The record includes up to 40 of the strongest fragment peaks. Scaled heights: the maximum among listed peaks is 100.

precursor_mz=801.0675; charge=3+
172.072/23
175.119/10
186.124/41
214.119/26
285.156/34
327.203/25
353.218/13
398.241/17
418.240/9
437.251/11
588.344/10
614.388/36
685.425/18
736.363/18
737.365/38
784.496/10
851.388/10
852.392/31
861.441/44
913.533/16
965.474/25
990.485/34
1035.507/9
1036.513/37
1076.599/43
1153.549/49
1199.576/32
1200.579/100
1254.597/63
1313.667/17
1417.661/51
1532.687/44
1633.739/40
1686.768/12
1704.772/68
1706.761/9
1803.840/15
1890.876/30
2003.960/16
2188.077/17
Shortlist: {"NVLALSVATDYTYEGSEAVKDR": "99%"}
Modified residues: none
Calculated monoisotopic mass: 2400.1809 Da
Precursor mass error: -0.1 ppm
Explained intensity: 54%
Cleavages seen: 16 of 21
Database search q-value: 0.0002
Protein match: 60S acidic ribosomal protein P0 (RPP0, A0A1D8PQS0)
Protein positions: 245-266
Order taken from the database: N1-V2, G15-E17, A18-V19, K20-D21
Peak assignments: 175.119 = y1; 418.240 = y3; 588.344 = y5; 861.441 = y8; 990.485 = y9; 1153.549 = y10; 1254.597 = y11; 1417.661 = y12; 1532.687 = y13; 1633.739 = y14; 1704.772 = y15; 1803.840 = y16; 1890.876 = y17; 2003.960 = y18; 2188.077 = y20; 214.119 = b2; 327.203 = b3; 398.241 = b4; 1686.768 = y15-H2O; 186.124 = a2
Likely also present: LVSNIYEVAPGVLTK (2+, m/z 801.96): 614.388 = y6; 685.425 = y7; 784.496 = y8; 913.533 = y9; 1076.599 = y10

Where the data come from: This one is from Candida albicans. Experimental condition: strain: T0; genotype: wild type; material: cells; medium: YPD; time: exponential phase (OD 1.0-1.5). Proteolytic enzyme: trypsin. Analysis was carried out on Q Exactive.